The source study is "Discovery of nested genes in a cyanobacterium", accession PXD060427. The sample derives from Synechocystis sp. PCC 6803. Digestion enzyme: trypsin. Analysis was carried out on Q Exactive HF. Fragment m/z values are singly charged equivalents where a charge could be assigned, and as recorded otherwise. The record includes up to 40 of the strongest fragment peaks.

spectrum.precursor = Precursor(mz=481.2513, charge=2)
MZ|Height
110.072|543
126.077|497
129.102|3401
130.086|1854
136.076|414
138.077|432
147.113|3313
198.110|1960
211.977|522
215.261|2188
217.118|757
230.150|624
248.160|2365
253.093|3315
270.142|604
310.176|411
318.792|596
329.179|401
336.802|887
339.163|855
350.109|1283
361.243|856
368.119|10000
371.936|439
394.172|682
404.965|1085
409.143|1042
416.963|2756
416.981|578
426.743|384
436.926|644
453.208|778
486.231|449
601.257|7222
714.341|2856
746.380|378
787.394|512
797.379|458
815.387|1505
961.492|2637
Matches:
- RAEEDITK	0.99
Modifications: none
Theoretical neutral mass: 960.4876 Da
Precursor error: +0.4 ppm
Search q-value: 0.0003
Protein: Slr0869 protein (slr0869, P73765)
Observed mass: 960.488 Da
Stretches of unproven order: R1-E4
Matched peaks: 147.113 is y1, 248.160 is y2, 361.243 is y3, 486.231 is b4, 601.257 is b5, 714.341 is b6, 815.387 is b7, 129.102 is y1-H2O, 130.086 is y1-NH3, 230.150 is y2-H2O, 797.379 is b7-H2O, 787.394 is a7, 961.492 is precursor